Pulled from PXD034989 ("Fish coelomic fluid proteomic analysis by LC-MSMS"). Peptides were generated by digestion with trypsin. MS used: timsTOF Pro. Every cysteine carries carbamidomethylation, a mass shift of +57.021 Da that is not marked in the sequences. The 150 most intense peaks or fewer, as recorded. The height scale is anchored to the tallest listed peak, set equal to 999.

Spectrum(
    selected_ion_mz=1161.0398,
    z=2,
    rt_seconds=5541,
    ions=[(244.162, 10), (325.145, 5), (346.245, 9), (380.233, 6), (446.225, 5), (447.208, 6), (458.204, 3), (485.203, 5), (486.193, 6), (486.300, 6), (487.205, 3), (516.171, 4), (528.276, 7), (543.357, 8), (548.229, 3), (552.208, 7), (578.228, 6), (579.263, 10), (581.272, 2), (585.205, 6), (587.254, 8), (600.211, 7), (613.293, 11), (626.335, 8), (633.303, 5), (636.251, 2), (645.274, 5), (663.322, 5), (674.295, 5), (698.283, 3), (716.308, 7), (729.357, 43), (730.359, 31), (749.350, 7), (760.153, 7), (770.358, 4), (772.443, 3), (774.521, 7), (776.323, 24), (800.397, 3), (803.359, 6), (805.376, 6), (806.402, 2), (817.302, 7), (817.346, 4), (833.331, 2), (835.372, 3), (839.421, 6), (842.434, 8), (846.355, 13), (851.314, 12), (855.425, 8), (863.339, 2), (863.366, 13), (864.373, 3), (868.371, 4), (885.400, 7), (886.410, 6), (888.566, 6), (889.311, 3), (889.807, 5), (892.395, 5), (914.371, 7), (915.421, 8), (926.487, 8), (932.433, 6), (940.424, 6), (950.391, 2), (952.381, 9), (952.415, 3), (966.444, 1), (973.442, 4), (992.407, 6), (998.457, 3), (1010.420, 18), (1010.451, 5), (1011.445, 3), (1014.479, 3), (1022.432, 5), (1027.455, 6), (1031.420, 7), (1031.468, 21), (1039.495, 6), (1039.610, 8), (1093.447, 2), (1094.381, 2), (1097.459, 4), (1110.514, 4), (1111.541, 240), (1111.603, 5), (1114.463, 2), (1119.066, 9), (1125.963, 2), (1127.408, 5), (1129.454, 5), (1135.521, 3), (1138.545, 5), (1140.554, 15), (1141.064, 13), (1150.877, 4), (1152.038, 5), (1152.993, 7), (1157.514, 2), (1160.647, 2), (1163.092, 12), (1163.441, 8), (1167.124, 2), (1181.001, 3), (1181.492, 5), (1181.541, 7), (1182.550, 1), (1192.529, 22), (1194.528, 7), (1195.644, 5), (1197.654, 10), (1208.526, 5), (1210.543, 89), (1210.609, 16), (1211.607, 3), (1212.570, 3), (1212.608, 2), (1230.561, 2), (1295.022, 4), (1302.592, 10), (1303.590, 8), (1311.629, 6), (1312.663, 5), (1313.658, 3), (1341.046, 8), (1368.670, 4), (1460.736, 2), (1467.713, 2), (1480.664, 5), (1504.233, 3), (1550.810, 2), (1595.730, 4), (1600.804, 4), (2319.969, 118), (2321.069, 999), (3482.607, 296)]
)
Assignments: y2 +PK (244.162); y4 +SD (446.225); y6 +PW (729.357); y7 +I (842.434); y9 +GD (1014.479); y10 +P (1111.541); y11 +V (1210.609); y18^2 (973.442); b7 (776.323); b8 +S (863.366); b9 +F (1010.420); b11 +TV (1210.543); b9-H2O (992.407); b11-H2O (1192.529); a11 (1182.550); precursor-H2O^2 (1152.038); precursor (2321.069); internal PDMSF (578.228); y6 M+1 (730.359); b8 M+1 (864.373); y11 M+1 (1211.607); y11 M+2 (1212.608)
Possible identities:
- LFDGPDMSFTVPGDIPWSDPK, very likely
Formula: C107H153N23O33S | Explained intensity: 60% | Bonds covered: 11 of 20 | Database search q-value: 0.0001 | Precursor neutral mass: 2320.065 Da | Order not shown by the fragments: L1-D3, G4-M7, G13-D14, P16-W17, S18-D19, P20-K21